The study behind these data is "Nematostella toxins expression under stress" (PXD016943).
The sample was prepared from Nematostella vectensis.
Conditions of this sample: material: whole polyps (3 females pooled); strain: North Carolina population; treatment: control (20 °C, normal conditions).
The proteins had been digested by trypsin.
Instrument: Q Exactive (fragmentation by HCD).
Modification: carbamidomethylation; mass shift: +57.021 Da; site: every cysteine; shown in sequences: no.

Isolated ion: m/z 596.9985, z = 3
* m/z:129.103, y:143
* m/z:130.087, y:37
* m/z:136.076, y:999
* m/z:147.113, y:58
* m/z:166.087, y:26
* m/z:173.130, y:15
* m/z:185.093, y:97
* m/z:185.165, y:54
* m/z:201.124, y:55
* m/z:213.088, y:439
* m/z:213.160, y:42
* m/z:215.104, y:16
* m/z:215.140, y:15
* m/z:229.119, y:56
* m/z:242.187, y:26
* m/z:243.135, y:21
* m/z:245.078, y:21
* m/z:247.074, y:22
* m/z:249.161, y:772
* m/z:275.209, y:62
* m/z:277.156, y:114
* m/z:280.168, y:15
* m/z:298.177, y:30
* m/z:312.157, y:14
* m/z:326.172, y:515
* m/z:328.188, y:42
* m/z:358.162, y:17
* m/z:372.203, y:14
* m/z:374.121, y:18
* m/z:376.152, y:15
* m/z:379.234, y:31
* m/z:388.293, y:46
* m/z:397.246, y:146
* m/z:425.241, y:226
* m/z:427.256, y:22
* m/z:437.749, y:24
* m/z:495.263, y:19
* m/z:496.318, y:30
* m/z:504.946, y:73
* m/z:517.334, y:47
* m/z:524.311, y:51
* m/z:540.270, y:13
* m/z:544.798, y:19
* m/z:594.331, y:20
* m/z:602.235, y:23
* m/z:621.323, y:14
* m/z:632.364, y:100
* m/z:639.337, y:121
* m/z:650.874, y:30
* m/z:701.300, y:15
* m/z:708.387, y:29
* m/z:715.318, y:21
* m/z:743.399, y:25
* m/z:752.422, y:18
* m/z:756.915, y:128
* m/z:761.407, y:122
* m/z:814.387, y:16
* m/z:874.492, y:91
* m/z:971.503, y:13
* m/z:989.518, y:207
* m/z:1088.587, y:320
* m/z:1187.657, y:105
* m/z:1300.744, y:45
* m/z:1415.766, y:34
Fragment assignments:
- imm(Y), 136.076
- a2, 249.161
- internal-PDL, 326.172
- internal-PD, 213.088
- y9, 1088.587
- internal-PDLV, 425.241
- y8, 989.518
- y1-H2O, 129.103
- y13++, 756.915
- y6, 761.407
- internal-PDLVVD, 639.337
- b2, 277.156
- y10, 1187.657
- y5, 632.364
- internal-PD-CO, 185.093
- y7, 874.492
- y13+++, 504.946
- y2, 275.209
- y1, 147.113
- internal-DL, 229.119
- internal-DL-CO, 201.124
- internal-LV-CO, 185.165
- internal-PDLVV, 524.311
- y4, 517.334
- y3, 388.293
- y11, 1300.744
- internal-LV, 213.160
- internal-DLV, 328.188
- y1-NH3, 130.087
- y12, 1415.766
- y11++, 650.874
- y12++, 708.387
- internal-LK, 242.187
- y6-H2O, 743.399
- y7++, 437.749
- internal-DLVV, 427.256
- internal-ED, 245.078
- internal-IE, 243.135
- y10++, 594.331
- y9++, 544.798
- y8++, 495.263
- internal-EDE, 374.121
- internal-DIE, 358.162
- internal-VD, 215.104
- internal-YPD, 376.152
- internal-IE-CO, 215.140
- y6-H2O++, 372.203
- y8-H2O, 971.503
Top candidate: LYPDLVVDIEDELKK [0.99]
Modified residues: none
Elemental formula: C82H133N17O27
Calculated monoisotopic mass: 1787.9557 Da
Precursor mass error: +10.0 ppm
Bond coverage: 13 of 14
Source protein: Adenylosuccinate synthetase (NEMVEDRAFT_v1g247608, A7SV96)
Protein positions: 190-204
Protein's organism: Nematostella vectensis
Order not shown by the fragments: L1-Y2